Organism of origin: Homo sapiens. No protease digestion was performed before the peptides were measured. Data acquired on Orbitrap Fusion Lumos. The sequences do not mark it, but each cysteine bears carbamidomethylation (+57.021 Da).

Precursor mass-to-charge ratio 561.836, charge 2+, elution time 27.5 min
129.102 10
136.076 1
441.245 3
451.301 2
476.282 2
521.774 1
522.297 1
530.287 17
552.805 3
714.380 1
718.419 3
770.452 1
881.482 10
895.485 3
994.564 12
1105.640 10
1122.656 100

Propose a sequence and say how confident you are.
KLYNKITSR [firm, 99%]

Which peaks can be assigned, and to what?
476.282 (y4), 718.419 (y6), 881.482 (y7), 441.245 (y7 2+), 994.564 (y8), 1122.656 (parent), 136.076 (immonium Y)

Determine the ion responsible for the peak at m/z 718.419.
What appears at m/z 718.419 is y6, namely the last 6 residues (NKITSR), charge 1+.

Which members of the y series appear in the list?
y4, y6, y7 and y8.

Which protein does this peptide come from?
Polyribonucleotide 5'-hydroxyl-kinase Clp1 (CLP1, Q92989), residues 198 to 206.